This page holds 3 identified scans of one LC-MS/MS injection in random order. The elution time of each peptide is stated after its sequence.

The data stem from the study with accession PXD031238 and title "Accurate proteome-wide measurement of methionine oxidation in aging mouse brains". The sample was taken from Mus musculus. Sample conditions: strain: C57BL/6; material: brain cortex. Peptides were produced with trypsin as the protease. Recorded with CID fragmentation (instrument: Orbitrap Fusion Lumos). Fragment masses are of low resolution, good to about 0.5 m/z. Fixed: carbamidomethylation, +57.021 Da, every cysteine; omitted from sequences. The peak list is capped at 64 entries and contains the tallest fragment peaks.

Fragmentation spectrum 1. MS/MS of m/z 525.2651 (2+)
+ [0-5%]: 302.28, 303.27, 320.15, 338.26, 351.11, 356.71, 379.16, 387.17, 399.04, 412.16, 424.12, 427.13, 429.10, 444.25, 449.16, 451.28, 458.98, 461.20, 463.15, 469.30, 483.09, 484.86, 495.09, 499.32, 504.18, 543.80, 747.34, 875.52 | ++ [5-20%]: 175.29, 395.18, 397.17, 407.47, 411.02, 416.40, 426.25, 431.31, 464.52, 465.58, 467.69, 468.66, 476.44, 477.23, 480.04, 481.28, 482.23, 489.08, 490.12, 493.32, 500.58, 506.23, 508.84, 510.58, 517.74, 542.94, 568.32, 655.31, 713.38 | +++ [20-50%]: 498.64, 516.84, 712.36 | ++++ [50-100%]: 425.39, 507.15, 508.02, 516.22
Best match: LSHGSHQQR
Certainty: 0.99
Fragment assignments: y1 (175.29); y3 (431.31); y4 (568.32); y5 (655.31); y6 (712.36); y7(2+) (425.39); y8(2+) (468.66); b3 (338.26); b4 (395.18); b5 (482.23); b7 (747.34); b8 (875.52); y7-18(2+) (416.40); b3-18 (320.15); parent-18(2+) (516.22); y6 13C (713.38)
Elution time: 11.9 minutes

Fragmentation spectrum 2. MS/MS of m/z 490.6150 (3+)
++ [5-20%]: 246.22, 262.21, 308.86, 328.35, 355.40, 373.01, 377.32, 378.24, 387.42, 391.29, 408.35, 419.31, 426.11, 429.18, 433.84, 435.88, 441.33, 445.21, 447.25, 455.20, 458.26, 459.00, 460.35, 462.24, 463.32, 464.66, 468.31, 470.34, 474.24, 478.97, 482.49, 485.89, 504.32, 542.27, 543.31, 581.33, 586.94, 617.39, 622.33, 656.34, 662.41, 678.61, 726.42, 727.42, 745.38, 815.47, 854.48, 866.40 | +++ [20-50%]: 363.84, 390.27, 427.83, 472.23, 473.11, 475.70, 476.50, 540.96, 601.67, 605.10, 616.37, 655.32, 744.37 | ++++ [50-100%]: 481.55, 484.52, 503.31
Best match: KDNALLAQLIQDK
Certainty: 0.99
Fragment assignments: y2 (262.21); y3 (390.27); y4 (503.31); y5 (616.37); y5(2+) (308.86); y6 (744.37); y6(2+) (373.01); y7 (815.47); y7(2+) (408.35); b4 (429.18); b5 (542.27); b6 (655.32); b6(2+) (328.35); b7 (726.42); b7(2+) (363.84); b8 (854.48); b8(2+) (427.83); b9(2+) (484.52); b10(2+) (540.96); b11(2+) (605.10); b12(2+) or y12-18(2+) (662.41); y3 13C (391.29); y4 13C (504.32); b5 13C (543.31); y5 13C (617.39); b6 13C (656.34); y6 13C (745.38)
Elution time: 56.0 minutes

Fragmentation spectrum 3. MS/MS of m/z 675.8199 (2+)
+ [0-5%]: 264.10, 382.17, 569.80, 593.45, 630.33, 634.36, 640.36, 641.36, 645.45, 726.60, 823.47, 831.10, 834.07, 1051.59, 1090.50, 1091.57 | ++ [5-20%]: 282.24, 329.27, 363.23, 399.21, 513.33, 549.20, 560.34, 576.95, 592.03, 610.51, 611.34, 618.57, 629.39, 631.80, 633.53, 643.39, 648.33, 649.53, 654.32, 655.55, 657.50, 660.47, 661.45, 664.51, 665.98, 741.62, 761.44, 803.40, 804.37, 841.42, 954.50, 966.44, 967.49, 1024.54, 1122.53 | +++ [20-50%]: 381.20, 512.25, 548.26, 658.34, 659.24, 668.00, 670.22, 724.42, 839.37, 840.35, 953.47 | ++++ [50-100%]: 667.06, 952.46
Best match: DPSVLYQYQTH
Certainty: 0.99
Fragment assignments: y4 (548.26); y6 (839.37); y7 (952.46); y8 (1051.59); y9(2+) (569.80); b4 (399.21); b5 (512.25); b7 (803.40); b8 (966.44); b3-18 (282.24); b4-18 (381.20); parent-18(2+) (667.06); b5 13C (513.33); y4 13C (549.20); b7 13C (804.37); y6 13C (840.35); y7 13C (953.47); b8 13C (967.49)
Elution time: 41.1 minutes